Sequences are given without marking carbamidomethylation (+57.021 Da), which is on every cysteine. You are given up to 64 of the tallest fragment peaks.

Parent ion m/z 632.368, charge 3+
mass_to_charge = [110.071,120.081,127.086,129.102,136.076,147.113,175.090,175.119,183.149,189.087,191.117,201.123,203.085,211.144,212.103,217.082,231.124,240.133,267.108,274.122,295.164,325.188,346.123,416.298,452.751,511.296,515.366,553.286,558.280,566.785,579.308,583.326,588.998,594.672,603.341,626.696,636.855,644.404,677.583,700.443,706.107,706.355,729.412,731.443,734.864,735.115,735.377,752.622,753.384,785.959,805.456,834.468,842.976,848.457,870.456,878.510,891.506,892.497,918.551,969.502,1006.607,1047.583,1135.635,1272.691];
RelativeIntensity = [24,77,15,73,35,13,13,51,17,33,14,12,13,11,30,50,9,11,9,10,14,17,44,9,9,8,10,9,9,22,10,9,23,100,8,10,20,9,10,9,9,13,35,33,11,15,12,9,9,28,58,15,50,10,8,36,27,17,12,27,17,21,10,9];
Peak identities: 175.119: y1 +R; 416.298: y3 +LK; 515.366: y4 +V; 644.404: y5 +E; 731.443: y6 +S; 878.510: y7 +F; 1006.607: y8 +K; 1135.635: y9 +E; 1272.691: y10 +H; 636.855: y10++; 729.412: y12++ +GK; 785.959: y13++ +L; 842.976: y14++ +N; 891.506: y15++ +P; 594.672: y15+++; 211.144: b2 +LP; 325.188: b3 +N; 834.468: y14-NH3++; 183.149: a2; 626.696: precursor-NH3+++; 110.071: imm. H; 120.081: imm. F
Leading candidate: LPNLGKHEKFSEVLKR (confidence 0.99)
PTMs: none
Elemental formula: C86H143N25O23
Monoisotopic mass: 1894.0789 Da
Share of listed intensity explained: 45%
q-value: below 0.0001
Protein match: Creatine kinase B-type (CKB, P12277)
Protein positions: 299-314
Protein's organism: Homo sapiens
Precursor neutral mass: 1894.082 Da
Residues the ladder does not order: G5-K6, L14-K15

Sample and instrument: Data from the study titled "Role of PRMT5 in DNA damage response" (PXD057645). Sample organism: Homo sapiens. The peptides come from proteins digested with trypsin. The spectra come from Orbitrap Exploris 240, and fragmentation was by HCD.